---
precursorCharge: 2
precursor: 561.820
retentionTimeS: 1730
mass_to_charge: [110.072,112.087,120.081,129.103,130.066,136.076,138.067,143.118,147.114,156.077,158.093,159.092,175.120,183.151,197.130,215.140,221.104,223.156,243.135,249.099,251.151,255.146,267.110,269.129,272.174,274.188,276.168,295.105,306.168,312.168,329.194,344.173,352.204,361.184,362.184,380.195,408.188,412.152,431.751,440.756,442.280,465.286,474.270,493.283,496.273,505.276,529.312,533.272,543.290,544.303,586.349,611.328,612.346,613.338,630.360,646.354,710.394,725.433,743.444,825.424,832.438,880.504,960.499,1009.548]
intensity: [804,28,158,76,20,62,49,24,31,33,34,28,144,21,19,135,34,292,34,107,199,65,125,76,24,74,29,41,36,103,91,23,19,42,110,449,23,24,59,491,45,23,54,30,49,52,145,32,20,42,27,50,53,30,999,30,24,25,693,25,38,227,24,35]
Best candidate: LEHITSIGPR
Assignment confidence: 99%
Modifications: none
Chemical formula: C49H83N15O15
Matched intensity: 81%
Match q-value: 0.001
Protein: Endoplasmic reticulum metallopeptidase 1 (ERMP1, Q7Z2K6)
Fragment annotation: 175.120 -> y1 | 272.174 -> y2 | 329.194 -> y3 | 442.280 -> y4 | 529.312 -> y5 | 630.360 -> y6 | 743.444 -> y7 | 880.504 -> y8 | 440.756 -> y8^2+ | 1009.548 -> y9 | 505.276 -> y9^2+ | 243.135 -> b2 | 380.195 -> b3 | 493.283 -> b4 | 158.093 -> y1-NH3 | 255.146 -> y2-NH3 | 312.168 -> y3-NH3 | 612.346 -> y6-H2O | 613.338 -> y6-NH3 | 725.433 -> y7-H2O | 431.751 -> y8-H2O^2+ | 496.273 -> y9-H2O^2+ | 362.184 -> b3-H2O | 215.140 -> a2 | 465.286 -> a4 | 223.156 -> int HI-CO | 249.099 -> int EH-H2O | 251.151 -> int HI | 267.110 -> int EH | 110.072 -> Imm-H | 112.087 -> Imm-R-NH3

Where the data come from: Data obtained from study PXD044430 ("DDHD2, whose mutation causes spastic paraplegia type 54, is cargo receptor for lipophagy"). Source organism: Homo sapiens. Recorded for this sample: strain: 293T; material: cell lysate; genotype: FLAG-DDHD2 overexpression; treatment: oleic acid; extract: anti-FLAG immunoprecipitation. The protein sample was treated with trypsin for digestion. Instrument: Orbitrap Fusion Lumos, HCD.